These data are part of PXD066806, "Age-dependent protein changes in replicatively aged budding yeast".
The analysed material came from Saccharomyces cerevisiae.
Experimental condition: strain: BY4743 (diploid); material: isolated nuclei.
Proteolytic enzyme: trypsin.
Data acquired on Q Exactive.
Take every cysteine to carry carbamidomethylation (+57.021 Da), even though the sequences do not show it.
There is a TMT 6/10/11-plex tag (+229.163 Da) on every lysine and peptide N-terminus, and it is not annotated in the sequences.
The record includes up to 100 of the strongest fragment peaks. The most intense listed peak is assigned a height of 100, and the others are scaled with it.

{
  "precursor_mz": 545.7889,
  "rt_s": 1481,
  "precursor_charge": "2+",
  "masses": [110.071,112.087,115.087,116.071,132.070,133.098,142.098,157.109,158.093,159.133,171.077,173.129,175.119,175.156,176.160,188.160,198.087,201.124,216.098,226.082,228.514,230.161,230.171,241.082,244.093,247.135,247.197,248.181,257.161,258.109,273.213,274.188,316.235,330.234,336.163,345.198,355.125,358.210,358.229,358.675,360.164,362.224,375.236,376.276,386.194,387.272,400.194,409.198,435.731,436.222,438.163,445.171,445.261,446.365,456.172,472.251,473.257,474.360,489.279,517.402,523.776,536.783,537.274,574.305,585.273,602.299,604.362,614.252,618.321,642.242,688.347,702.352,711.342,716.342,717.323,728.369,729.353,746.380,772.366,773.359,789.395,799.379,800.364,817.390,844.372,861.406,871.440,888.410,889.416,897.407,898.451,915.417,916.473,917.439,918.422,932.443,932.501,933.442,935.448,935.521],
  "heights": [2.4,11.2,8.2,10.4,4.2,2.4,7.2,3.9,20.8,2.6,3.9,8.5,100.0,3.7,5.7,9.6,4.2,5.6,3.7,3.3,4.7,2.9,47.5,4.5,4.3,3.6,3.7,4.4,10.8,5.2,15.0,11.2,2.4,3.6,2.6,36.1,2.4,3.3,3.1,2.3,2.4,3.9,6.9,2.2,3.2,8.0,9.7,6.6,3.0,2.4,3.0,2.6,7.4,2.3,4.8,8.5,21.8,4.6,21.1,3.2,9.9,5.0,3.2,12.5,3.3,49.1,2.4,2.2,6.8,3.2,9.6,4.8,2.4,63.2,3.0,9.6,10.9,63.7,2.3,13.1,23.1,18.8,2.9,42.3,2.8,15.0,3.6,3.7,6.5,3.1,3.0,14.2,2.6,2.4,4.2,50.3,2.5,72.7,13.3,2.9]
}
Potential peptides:
1. DQENTVR	0.99
Formula: C41[13C]4H76N13[15N]O17
Precursor mass error: +1.4 ppm
Explained intensity: 62%
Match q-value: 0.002
Precursor neutral mass: 1089.563 Da
Peptide ends: one end was not made by the enzyme
Residues whose order the peaks leave open: none
Assignments: y1 175.119; y6 746.380; b4 716.342; b3 602.299; whole tag 230.171; b5 817.390; b1 345.198; a5 789.395; b2 473.257; y4 489.279; y1-NH3 158.093; b5-H2O 799.379; a3 574.305; y2 274.188; imm(R-NH3) 112.087; y6-NH3 729.353; y2-NH3 257.161; a4 688.347; y6-H2O 728.369; int(TV-CO) 173.129; y4-NH3 472.251; a2 445.261; y3 375.236; y5 618.321; int(TV) 201.124; int(QE) 258.109; precursor-H2O(2+) 536.783; int(EN) 244.093; int(NT-H2O) 198.087; y1-H2O 157.109; int(NT) 216.098; int(EN-H2O) 226.082; y3-NH3 358.210; b3-NH3 585.273; precursor-NH3(2+) 537.274; b6-H2O 898.451; b5-NH3 800.364